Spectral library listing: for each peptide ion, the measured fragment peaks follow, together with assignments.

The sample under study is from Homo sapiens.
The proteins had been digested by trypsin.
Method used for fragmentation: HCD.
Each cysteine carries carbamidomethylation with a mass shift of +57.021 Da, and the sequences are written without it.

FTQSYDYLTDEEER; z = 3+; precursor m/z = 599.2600
<peaks>
778.318 / 1.000 "y6+"
677.271 / 0.519 "y5+"
136.075 / 0.398 "immonium Y"
492.290 / 0.375
562.245 / 0.374 "y4+"
886.520 / 0.342
304.160 / 0.174 "y2+"
433.202 / 0.149 "y3+"
120.081 / 0.149 "immonium F"
742.296 / 0.147 "b6+"
891.400 / 0.133 "y7+"
175.118 / 0.115 "y1+"
221.128 / 0.111 "a2+"
176.106 / 0.107
873.394 / 0.093 "y7-H2O+"
127.086 / 0.081
544.236 / 0.079 "y4-H2O+"
690.404 / 0.073
251.101 / 0.073 "int(SY)"
760.309 / 0.068 "y6-H2O+"
249.122 / 0.068 "b2+"
366.128 / 0.068 "int(SYD)"
905.360 / 0.065 "b7+"
217.081 / 0.063 "int(TD)"
198.087 / 0.060 "int(QS-H2O)"
359.169 / 0.059 "b3-H2O+"
887.352 / 0.059 "b7-H2O+"
494.185 / 0.057 "int(QSYD)"
520.799 / 0.057
279.096 / 0.054 "int(YD)"
477.159 / 0.054
230.112 / 0.053 "int(TQ)"
1036.448 / 0.053 "y8-H2O+"
476.176 / 0.050
518.731 / 0.050 "y8-H2O++"
155.081 / 0.050
389.663 / 0.050 "y6++"
223.107 / 0.049 "int(SY-CO)"
724.285 / 0.048 "b6-H2O+"
231.112 / 0.044 "b2-H2O+"
464.214 / 0.044 "b4+"
756.822 / 0.043
443.765 / 0.042
1151.496 / 0.040
1040.594 / 0.040
789.461 / 0.040
946.406 / 0.039
741.385 / 0.038
679.270 / 0.036
377.178 / 0.035 "b3+"
171.075 / 0.035
446.201 / 0.032 "y7++"
734.293 / 0.031
162.054 / 0.030
1054.465 / 0.030 "y8+"
659.259 / 0.030 "y5-H2O+"
248.159 / 0.029
983.571 / 0.028
788.303 / 0.027
660.255 / 0.027
590.831 / 0.026
761.300 / 0.026
870.335 / 0.026
216.097 / 0.025 "int(QS)"
869.339 / 0.025
474.328 / 0.024
242.149 / 0.023
245.076 / 0.023 "int(DE)"
595.232 / 0.023
658.257 / 0.023
299.133 / 0.023
315.037 / 0.022
756.306 / 0.022
759.302 / 0.022
609.269 / 0.022 "b5-H2O+"
189.086 / 0.021 "int(TD-CO)"
215.138 / 0.021 "int(LT)"
200.102 / 0.021
240.096 / 0.021
1169.495 / 0.021 "y9+"
1037.470 / 0.021
462.195 / 0.020
511.178 / 0.020
199.070 / 0.020 "int(TD-H2O)"
854.461 / 0.019
504.878 / 0.019
249.158 / 0.019 "int(YL-CO)"
287.133 / 0.018 "y2-NH3+"
564.239 / 0.018
893.416 / 0.017
241.081 / 0.013 "int(EE-H2O)"
259.091 / 0.013 "int(EE)"
576.242 / 0.013 "y9-H2O++"
129.102 / 0.012
545.232 / 0.012
1401.574 / 0.012 "y11-H2O+"
277.153 / 0.012 "int(YL)"
581.274 / 0.012
926.492 / 0.012
577.221 / 0.012
</peaks>
ID confidence: high, 99%

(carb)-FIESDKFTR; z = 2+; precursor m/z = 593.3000
<peaks>
86.097 / 1.000 "immonium L/I"
120.081 / 0.717 "immonium F"
163.086 / 0.681 "a1+"
129.102 / 0.650
355.070 / 0.640
191.081 / 0.613 "b1+"
882.430 / 0.612 "y7+"
753.388 / 0.417 "y6+"
233.165 / 0.410
285.009 / 0.398
551.329 / 0.374 "y4+"
175.119 / 0.292 "y1+"
84.081 / 0.261 "immonium K-NH3"
91.058 / 0.259
239.095 / 0.212
259.144 / 0.209 "y2-NH3+"
136.076 / 0.202
299.063 / 0.192
110.072 / 0.166
666.352 / 0.148 "y5+"
423.235 / 0.146 "y3+"
432.712 / 0.141 "y7-H2O++"
995.504 / 0.139 "y8+"
214.118 / 0.138
147.113 / 0.130
102.055 / 0.124 "immonium E"
864.412 / 0.120 "y7-H2O+"
276.168 / 0.104 "y2+"
884.422 / 0.100
304.165 / 0.099 "b2+"
167.056 / 0.094
243.134 / 0.094 "int(IE)"
84.045 / 0.090 "immonium E-H2O"
157.098 / 0.086
377.198 / 0.080 "y6++"
418.993 / 0.077
130.087 / 0.076
261.161 / 0.075
215.139 / 0.073 "int(IE-CO)"
129.066 / 0.071
441.717 / 0.069 "y7++"
303.021 / 0.068
101.071 / 0.067
373.080 / 0.063
498.763 / 0.039
344.975 / 0.036
221.085 / 0.036
183.149 / 0.036
571.799 / 0.035
511.301 / 0.035
158.093 / 0.035 "y1-NH3+"
171.113 / 0.034
736.364 / 0.033 "y6-NH3+"
584.785 / 0.033 "p-NH3++"
268.978 / 0.032
226.119 / 0.032
201.123 / 0.029
498.258 / 0.028 "y8++"
287.138 / 0.028
143.118 / 0.027
374.242 / 0.026
244.131 / 0.026 "int(DK)"
112.087 / 0.026 "immonium R-NH3"
502.196 / 0.026
97.672 / 0.025
755.382 / 0.025
1030.529 / 0.023
199.180 / 0.023
300.063 / 0.023
415.034 / 0.022
159.092 / 0.022
225.044 / 0.022
649.320 / 0.022 "y5-NH3+"
847.393 / 0.022
130.065 / 0.022
1222.914 / 0.022
249.122 / 0.021 "int(FT)"
115.088 / 0.021
848.365 / 0.021
258.108 / 0.021
116.071 / 0.021
234.186 / 0.021
240.094 / 0.021
242.150 / 0.021
514.187 / 0.020
306.628 / 0.020
201.087 / 0.020
625.302 / 0.020
468.656 / 0.020
306.661 / 0.020
211.143 / 0.019
498.183 / 0.019
187.107 / 0.019
127.087 / 0.019
169.097 / 0.018
191.434 / 0.018
88.041 / 0.018 "immonium D"
251.148 / 0.017
199.072 / 0.017
211.203 / 0.016
</peaks>
ID confidence: high, 99%

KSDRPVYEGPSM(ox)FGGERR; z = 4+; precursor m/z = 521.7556
<peaks>
631.307 / 1.000
129.102 / 0.950
147.113 / 0.650
175.119 / 0.611 "y1+"
136.076 / 0.597 "immonium Y"
824.431 / 0.489
661.367 / 0.429
895.467 / 0.391
130.086 / 0.374
867.473 / 0.356
166.114 / 0.329 "y2++"
652.639 / 0.326 "y17+++"
458.272 / 0.287
587.783 / 0.235 "y11-CH4SO++"
218.150 / 0.229
767.374 / 0.209 "y14-CH4SO++"
731.431 / 0.206
564.286 / 0.200
283.144 / 0.199
669.315 / 0.197 "y12-CH4SO++"
557.279 / 0.194 "y5-NH3+"
847.392 / 0.191
494.751 / 0.190
625.635 / 0.181
258.108 / 0.179
602.630 / 0.177
201.123 / 0.174
758.365 / 0.156
671.408 / 0.153
120.081 / 0.149 "immonium F"
359.168 / 0.147 "int(SDR)"
490.240 / 0.139
305.161 / 0.138
505.284 / 0.136
904.419 / 0.135
446.226 / 0.134
913.480 / 0.131
625.301 / 0.126
603.335 / 0.126
796.435 / 0.125
563.953 / 0.122
704.345 / 0.122 "y6-NH3+"
381.213 / 0.121
251.151 / 0.116
602.298 / 0.113
260.196 / 0.112
361.191 / 0.111 "y6++"
345.213 / 0.109
555.763 / 0.108 "y10++ isotope"
634.634 / 0.105
286.151 / 0.096
408.200 / 0.094
333.682 / 0.091 "b6-NH3++"
226.119 / 0.087
574.307 / 0.087 "y5+"
928.492 / 0.086
555.261 / 0.084 "y10++"
402.709 / 0.084
611.815 / 0.083
262.140 / 0.083
585.621 / 0.082 "y15+++ isotope"
491.921 / 0.080
501.500 / 0.080
392.192 / 0.078
799.877 / 0.078 "y14++ isotope"
458.241 / 0.078
169.133 / 0.078
619.786 / 0.076 "y11++"
447.751 / 0.074
504.256 / 0.073
263.139 / 0.073
331.220 / 0.072 "y2+"
398.721 / 0.072
646.971 / 0.071
644.330 / 0.071
157.097 / 0.070
666.360 / 0.070 "b6-NH3+"
799.380 / 0.070 "y14++"
623.961 / 0.069
155.081 / 0.069
229.118 / 0.068
340.141 / 0.068
894.490 / 0.068
200.139 / 0.068
555.292 / 0.068
701.317 / 0.067 "y12++"
249.160 / 0.067
375.223 / 0.067
235.119 / 0.065
719.352 / 0.065
197.129 / 0.065
158.092 / 0.064 "y1-NH3+"
504.293 / 0.064
585.289 / 0.063 "y15+++"
721.377 / 0.062 "y6+"
532.324 / 0.061
462.912 / 0.061
576.290 / 0.057
597.797 / 0.056
416.230 / 0.055
</peaks>
ID confidence: high, 99%

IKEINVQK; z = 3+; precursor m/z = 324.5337
<peaks>
129.102 / 1.000 "y1-H2O+"
258.144 / 0.597 "y2-NH3+"
240.134 / 0.447
343.233 / 0.435 "a3+"
374.239 / 0.286 "y3+"
147.113 / 0.251 "y1+"
228.134 / 0.249
264.980 / 0.218
213.992 / 0.217
130.086 / 0.213 "y1-NH3+"
371.228 / 0.212 "b3+"
239.150 / 0.207
257.161 / 0.199 "y2-H2O+"
468.244 / 0.184
228.662 / 0.172
601.365 / 0.170 "y5+"
275.171 / 0.168 "y2+"
222.123 / 0.150
129.066 / 0.148
730.409 / 0.146 "y6+"
353.219 / 0.137 "b3-H2O+"
584.342 / 0.132 "y5-NH3+"
488.283 / 0.131 "y4+"
197.128 / 0.128
339.203 / 0.124
306.991 / 0.123
256.014 / 0.115
712.389 / 0.114
695.371 / 0.111
421.241 / 0.110 "y7-NH3++"
339.165 / 0.099
423.222 / 0.069
567.313 / 0.069
242.186 / 0.060 "b2+"
186.124 / 0.059
286.140 / 0.058
471.257 / 0.056 "y4-NH3+"
294.180 / 0.054
456.319 / 0.052 "a4+"
254.660 / 0.051
213.123 / 0.050
485.269 / 0.048 "int(KEIN)"
197.164 / 0.048
429.755 / 0.048 "y7++"
211.107 / 0.046
539.318 / 0.043
225.123 / 0.043
129.112 / 0.041
355.160 / 0.040
322.175 / 0.039
277.174 / 0.039
714.387 / 0.038
230.010 / 0.038
484.308 / 0.038 "b4+"
293.222 / 0.037
438.229 / 0.037
268.128 / 0.036
241.117 / 0.036
169.096 / 0.034
241.001 / 0.034
585.337 / 0.034
399.224 / 0.033
214.118 / 0.033
598.363 / 0.033
327.202 / 0.032 "int(INV)"
413.729 / 0.031
195.113 / 0.031
283.024 / 0.030
307.215 / 0.030
520.670 / 0.030
197.092 / 0.028
442.340 / 0.028
299.063 / 0.028
117.102 / 0.028
157.097 / 0.021
139.085 / 0.020
151.948 / 0.019
173.290 / 0.019
120.081 / 0.017
112.076 / 0.015
</peaks>
ID confidence: high, 99%

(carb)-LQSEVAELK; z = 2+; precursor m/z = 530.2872
<peaks>
86.097 / 1.000 "immonium L/I"
129.102 / 0.660 "a1+"
120.081 / 0.287
101.072 / 0.234 "immonium Q"
147.113 / 0.231 "y1+"
775.421 / 0.199 "y7+"
260.197 / 0.184 "y2+"
157.097 / 0.184 "b1+"
84.082 / 0.179 "immonium K-NH3"
84.045 / 0.156 "immonium E-H2O"
131.118 / 0.123
242.150 / 0.109
130.087 / 0.107 "y1-NH3+"
460.278 / 0.096 "y4+"
559.350 / 0.088 "y5+"
258.144 / 0.065
244.165 / 0.058
704.408 / 0.058
175.119 / 0.055
443.237 / 0.055 "y8-H2O++"
371.229 / 0.054 "y3-H2O+"
136.076 / 0.054
285.156 / 0.052 "b2+"
498.217 / 0.052
300.156 / 0.052 "int(EVA)"
201.088 / 0.050 "int(AE)"
886.448 / 0.050 "y8-NH3+"
217.082 / 0.049 "int(SE)"
316.150 / 0.048 "int(SEV)"
803.462 / 0.048
516.229 / 0.047
171.113 / 0.045 "int(VA)"
387.187 / 0.041 "int(SEVA)"
225.124 / 0.040 "int(EL-H2O)"
389.239 / 0.039 "y3+"
102.056 / 0.037 "immonium E"
185.165 / 0.036
427.182 / 0.036
268.129 / 0.035 "b2-NH3+"
143.118 / 0.034 "int(VA-CO)"
174.124 / 0.034
243.134 / 0.033 "int(EL)"
223.108 / 0.033
143.082 / 0.033
110.072 / 0.033
104.054 / 0.032
314.171 / 0.030 "int(AEL)"
131.046 / 0.030
159.077 / 0.030
159.040 / 0.019
445.213 / 0.018
369.176 / 0.018
88.040 / 0.018
903.475 / 0.017 "y8+"
197.129 / 0.017
374.174 / 0.017
621.336 / 0.017
171.077 / 0.017
633.368 / 0.016
391.236 / 0.015
115.087 / 0.015
216.097 / 0.015 "int(QS)"
329.181 / 0.015
688.388 / 0.014 "y6+"
199.072 / 0.014 "int(SE-H2O)"
626.279 / 0.014
467.192 / 0.014
226.156 / 0.014
328.112 / 0.014
488.235 / 0.014
198.087 / 0.013 "int(QS-H2O)"
87.056 / 0.013
298.137 / 0.012
413.236 / 0.012 "int(VAEL)"
201.123 / 0.012
596.737 / 0.012
211.144 / 0.012
251.103 / 0.012
173.130 / 0.011
130.065 / 0.011
129.066 / 0.011
240.136 / 0.011
379.213 / 0.011 "y7-H2O++"
242.188 / 0.011 "y2-H2O+"
497.709 / 0.011
199.107 / 0.011
204.135 / 0.011
337.150 / 0.011
476.193 / 0.010
288.205 / 0.010
145.061 / 0.010
</peaks>
ID confidence: high, 99%